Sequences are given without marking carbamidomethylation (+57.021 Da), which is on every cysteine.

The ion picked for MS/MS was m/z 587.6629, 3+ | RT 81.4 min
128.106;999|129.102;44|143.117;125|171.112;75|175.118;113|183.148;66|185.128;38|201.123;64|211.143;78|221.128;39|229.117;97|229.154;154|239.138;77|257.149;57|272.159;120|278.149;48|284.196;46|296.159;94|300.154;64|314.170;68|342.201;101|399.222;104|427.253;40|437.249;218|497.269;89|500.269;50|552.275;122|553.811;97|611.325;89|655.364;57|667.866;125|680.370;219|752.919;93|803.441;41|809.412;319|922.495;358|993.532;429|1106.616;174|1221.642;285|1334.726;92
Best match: [+42.0106]-LTGLLDLALEKDYVR (99%)
Elemental formula: C80H133N19O25; Bond coverage: 13 of 14; Organism: Homo sapiens
Annotation: 128.106 (a1), 143.117 (internal GL-CO), 171.112 (internal GL), 175.118 (y1), 185.128 (internal LA), 201.123 (internal LD-CO), 229.117 (internal LD), 229.154 (a2), 239.138 (b2-H2O), 257.149 (b2), 272.159 (internal TGL), 284.196 (internal GLL), 296.159 (b3-H2O), 300.154 (internal DLA), 314.170 (b3), 342.201 (internal LLD), 399.222 (internal GLLD), 427.253 (b4), 437.249 (y3), 497.269 (y8(2+)), 552.275 (y4), 553.811 (y9(2+)), 611.325 (y10(2+)), 655.364 (b6), 667.866 (y11(2+)), 680.370 (y5), 752.919 (y13(2+)), 803.441 (y14(2+)), 809.412 (y6), 922.495 (y7), 993.532 (y8), 1106.616 (y9), 1221.642 (y10), 1334.726 (y11)

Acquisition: Taxon: Homo sapiens. The sample: clinical group: histologically normal; time: adult; material: pancreas; extract: SDS-PAGE gel protein fractionation; method: gel fractionation, LTQ Orbitrap Elite; fraction: 14. Digestion enzyme: trypsin. Fragmentation type: HCD.